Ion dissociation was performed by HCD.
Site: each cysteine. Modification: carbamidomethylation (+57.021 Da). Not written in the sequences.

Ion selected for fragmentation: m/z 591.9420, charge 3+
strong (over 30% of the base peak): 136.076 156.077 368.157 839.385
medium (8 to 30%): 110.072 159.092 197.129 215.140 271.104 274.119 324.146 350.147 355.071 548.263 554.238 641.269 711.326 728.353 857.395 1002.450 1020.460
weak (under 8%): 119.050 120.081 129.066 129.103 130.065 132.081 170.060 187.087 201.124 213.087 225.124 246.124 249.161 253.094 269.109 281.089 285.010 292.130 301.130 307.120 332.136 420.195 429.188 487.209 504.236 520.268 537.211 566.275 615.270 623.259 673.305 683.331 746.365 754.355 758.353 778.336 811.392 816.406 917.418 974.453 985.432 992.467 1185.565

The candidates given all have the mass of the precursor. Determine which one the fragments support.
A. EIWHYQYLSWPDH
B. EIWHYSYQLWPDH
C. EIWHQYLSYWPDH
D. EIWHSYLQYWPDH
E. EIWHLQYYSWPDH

Answer A: EIWHYQYLSWPDH. Match counts for b and y ions: 11 for A, 6 for B, 8 for C, 6 for D and 7 for E.

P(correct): 0.99
Fragment matches: 156.08: y1+, 271.10: y2+, 368.16: y3+, 554.24: y4+, 641.27: y5+, 754.36: y6+, 917.42: y7+, 673.31: y10++, 566.28: b4+, 857.40: b6+, 1020.46: b7+, 253.09: y2-H2O+, 350.15: y3-H2O+, 623.26: y5-H2O+, 225.12: b2-H2O+, 548.26: b4-H2O+, 711.33: b5-H2O+, 839.39: b6-H2O+, 420.20: b6-H2O++, 1002.45: b7-H2O+, 215.14: a2+, 992.47: a7+, 201.12: internal LS, 213.09: internal PD, 246.12: internal SW-CO, 274.12: internal SW, 292.13: internal YQ, 301.13: internal HY, 324.15: internal WH, 429.19: internal HYQ, 487.21: internal WHY, 615.27: internal WHYQ, 110.07: immonium H, 136.08: immonium Y, 159.09: immonium W